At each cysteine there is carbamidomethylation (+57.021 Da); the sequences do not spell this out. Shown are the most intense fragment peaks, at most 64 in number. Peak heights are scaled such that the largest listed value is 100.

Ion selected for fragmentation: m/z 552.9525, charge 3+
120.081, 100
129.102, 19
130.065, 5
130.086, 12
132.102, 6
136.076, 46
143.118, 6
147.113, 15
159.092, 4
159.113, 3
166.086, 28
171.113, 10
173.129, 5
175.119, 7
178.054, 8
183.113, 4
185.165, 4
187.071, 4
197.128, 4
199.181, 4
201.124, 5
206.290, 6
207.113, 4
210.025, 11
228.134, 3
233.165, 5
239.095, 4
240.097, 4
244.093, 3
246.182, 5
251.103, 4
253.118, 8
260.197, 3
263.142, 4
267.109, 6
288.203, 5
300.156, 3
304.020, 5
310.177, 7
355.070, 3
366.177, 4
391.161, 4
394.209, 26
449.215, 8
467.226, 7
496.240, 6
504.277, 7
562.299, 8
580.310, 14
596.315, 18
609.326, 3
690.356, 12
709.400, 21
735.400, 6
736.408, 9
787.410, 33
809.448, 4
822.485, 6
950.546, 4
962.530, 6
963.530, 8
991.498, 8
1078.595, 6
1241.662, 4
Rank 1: LRNPDLIQAGYYSF
Certainty: 99%
Formula: C77H113N19O22; Explained intensity: 38%; Backbone bonds with an ion: 8 of 13; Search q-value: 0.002; From protein: NACHT, LRR and PYD domains-containing protein 2 (NLRP2, Q9NX02); Species: Homo sapiens; Observed mass: 1655.836 Da; Peptide ends: one end was not made by the enzyme
Fragment ions: imm. F = 120.081; imm. Y = 136.076; y1 = 166.086; y2 = 253.118; b5 = 596.315; b6 = 709.400; b7 = 822.485; b8 = 950.546; b10 = 1078.595; b11 = 1241.662

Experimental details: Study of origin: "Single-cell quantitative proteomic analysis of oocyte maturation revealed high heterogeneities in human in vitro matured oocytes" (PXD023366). The origin of the sample is Homo sapiens. Recorded for this sample: material: oocyte (single cell); time: germinal vesicle stage; treatment: none (immature). The proteins underwent trypsin digestion. MS2 spectra: HCD, acquired on Q Exactive HF.